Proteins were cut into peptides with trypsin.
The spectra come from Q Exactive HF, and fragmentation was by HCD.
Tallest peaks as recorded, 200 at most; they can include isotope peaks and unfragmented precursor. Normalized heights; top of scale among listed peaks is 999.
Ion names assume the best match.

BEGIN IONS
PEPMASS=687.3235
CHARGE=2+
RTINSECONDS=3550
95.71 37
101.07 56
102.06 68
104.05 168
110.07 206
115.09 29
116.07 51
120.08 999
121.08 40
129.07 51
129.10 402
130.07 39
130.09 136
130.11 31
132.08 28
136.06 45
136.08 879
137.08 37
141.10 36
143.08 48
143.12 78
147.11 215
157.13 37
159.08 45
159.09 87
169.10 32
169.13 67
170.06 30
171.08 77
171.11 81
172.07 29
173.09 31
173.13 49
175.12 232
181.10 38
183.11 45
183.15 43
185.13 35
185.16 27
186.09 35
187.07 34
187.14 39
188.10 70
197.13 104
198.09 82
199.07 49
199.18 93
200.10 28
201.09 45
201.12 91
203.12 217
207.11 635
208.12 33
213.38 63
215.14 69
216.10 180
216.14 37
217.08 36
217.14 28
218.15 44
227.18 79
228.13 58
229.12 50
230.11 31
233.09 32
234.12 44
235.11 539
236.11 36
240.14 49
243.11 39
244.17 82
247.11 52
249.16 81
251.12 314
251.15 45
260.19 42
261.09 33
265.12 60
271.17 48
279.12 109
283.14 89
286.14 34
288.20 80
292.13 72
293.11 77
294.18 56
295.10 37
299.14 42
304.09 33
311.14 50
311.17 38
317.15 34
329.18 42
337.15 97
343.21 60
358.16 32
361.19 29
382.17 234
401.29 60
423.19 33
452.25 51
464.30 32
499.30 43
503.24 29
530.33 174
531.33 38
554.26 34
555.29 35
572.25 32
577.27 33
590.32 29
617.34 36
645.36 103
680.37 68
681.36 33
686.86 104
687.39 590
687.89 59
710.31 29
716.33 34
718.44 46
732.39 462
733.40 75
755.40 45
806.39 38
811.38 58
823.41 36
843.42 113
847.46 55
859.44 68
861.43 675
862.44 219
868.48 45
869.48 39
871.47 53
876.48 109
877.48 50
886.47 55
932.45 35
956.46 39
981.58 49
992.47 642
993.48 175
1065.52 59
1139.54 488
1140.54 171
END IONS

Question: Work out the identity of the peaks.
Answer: 175.12 y1 +R, 288.20 y2 +L, 401.29 y3 +I, 530.33 y4 +E, 645.36 y5 +D, 732.39 y6 +S, 861.43 y7 +E, 992.47 y8 +M, 1139.54 y9 +F, 235.11 b2 +AY, 382.17 b3 +F, 271.17 y2-NH3, 843.42 y7-H2O, 207.11 a2, 199.07 internal ES-H2O, 199.18 internal IL-CO, 217.08 internal ES, 227.18 internal IL, 233.09 internal ME-CO, 251.12 internal FM-CO, 261.09 internal ME, 279.12 internal FM, 283.14 internal YF-CO, 311.14 internal YF, 358.16 internal DEI, 102.06 immonium E, 104.05 immonium M, 120.08 immonium F, 136.08 immonium Y, 121.08 immonium F 13C, 137.08 immonium Y 13C, 208.12 a2 13C, 236.11 b2 13C, 531.33 y4 13C, 733.40 y6 13C, 862.44 y7 13C, 993.48 y8 13C, 1140.54 y9 13C

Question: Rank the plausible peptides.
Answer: AYFMESDEILR
Confidence: high, 99%

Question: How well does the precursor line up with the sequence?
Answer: Error in ppm: -0.6 (calculated m/z 687.3239).

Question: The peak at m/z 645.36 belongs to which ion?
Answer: Identity of m/z 645.36: y5 - the last 5 residues (DEILR), charge 1+.